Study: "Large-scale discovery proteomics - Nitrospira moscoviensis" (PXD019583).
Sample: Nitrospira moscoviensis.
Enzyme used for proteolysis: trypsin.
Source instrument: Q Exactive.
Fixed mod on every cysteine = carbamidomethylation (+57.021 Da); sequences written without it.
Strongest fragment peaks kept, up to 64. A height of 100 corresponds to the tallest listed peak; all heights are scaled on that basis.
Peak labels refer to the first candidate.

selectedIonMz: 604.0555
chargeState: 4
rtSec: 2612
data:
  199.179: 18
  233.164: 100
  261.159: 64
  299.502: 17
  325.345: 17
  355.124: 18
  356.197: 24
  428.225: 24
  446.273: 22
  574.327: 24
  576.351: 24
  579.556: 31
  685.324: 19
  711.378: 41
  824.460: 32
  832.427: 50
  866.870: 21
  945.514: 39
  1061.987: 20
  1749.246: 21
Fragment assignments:
446.273  y4
574.327  y5 +Q
711.378  y6 +H
824.460  y7 +I
576.351  y10++ +TLL
356.197  b3 +AQR
Sequence: AQRPSTCNAM[Oxidation]ETLLIHQSIAR (90%)
Monoisotopic mass: 2412.2002 Da
Precursor mass error: -3.0 ppm
Protein match: Gamma-glutamyl phosphate reductase (proA, A0A0K2GFW8)
Protein's organism: Nitrospira moscoviensis